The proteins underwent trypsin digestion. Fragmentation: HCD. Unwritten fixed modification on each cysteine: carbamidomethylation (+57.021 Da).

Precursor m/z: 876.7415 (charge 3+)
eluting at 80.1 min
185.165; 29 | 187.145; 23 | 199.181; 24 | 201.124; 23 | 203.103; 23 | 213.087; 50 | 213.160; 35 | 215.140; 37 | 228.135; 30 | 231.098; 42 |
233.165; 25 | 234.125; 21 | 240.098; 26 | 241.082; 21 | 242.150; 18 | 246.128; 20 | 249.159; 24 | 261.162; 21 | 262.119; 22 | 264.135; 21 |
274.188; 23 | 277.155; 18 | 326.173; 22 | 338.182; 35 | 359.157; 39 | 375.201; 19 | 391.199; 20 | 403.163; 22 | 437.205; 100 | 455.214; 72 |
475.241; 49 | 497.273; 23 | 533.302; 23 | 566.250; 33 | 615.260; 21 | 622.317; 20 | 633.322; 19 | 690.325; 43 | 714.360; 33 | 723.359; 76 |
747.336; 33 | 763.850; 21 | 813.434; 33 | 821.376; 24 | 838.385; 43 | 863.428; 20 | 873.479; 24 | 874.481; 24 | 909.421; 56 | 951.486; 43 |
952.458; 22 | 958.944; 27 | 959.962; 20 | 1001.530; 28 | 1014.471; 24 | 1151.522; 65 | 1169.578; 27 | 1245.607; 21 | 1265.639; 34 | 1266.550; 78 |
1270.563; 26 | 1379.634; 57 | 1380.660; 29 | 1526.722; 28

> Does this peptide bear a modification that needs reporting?
Yes, specifically cyclisation to pyroglutamate on the N-terminus.

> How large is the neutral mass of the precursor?
First m/z − 1.00728, then × 3: 2627.203 Da.

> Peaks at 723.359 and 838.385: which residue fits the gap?
Peak-to-peak difference 115.026; matches aspartate (D), residue mass 115.027.

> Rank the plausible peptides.
[Gln->pyro-Glu]-QEITEQYLNFLDNQADTFHYR
Certainty: very strong

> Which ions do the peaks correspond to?
187.15 → internal-IT-CO
203.10 → internal-TE-CO
213.09 → a2
215.14 → internal-IT
228.14 → internal-LN
231.10 → internal-TE
233.17 → internal-FL-CO
234.13 → internal-NF-CO
241.08 → b2
249.16 → internal-YL-CO
261.16 → internal-FL
262.12 → internal-NF
277.16 → internal-YL
326.17 → a3
338.18 → y2
359.16 → internal-TEQ
375.20 → internal-LNF
391.20 → internal-YLN
437.21 → b4-H2O
455.21 → b4
475.24 → y3
566.25 → b5-H2O
690.33 → y11(2+)
723.36 → y5
763.85 → y12(2+)
838.39 → y6
909.42 → y7
958.94 → y15(2+)
1014.47 → y16-NH3(2+)
1151.52 → y9
1266.55 → y10
1379.63 → y11

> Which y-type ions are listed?
y2, y3, y5, y6, y7, y9, y10, y11, y12 and y15.

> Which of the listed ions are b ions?
b2 and b4.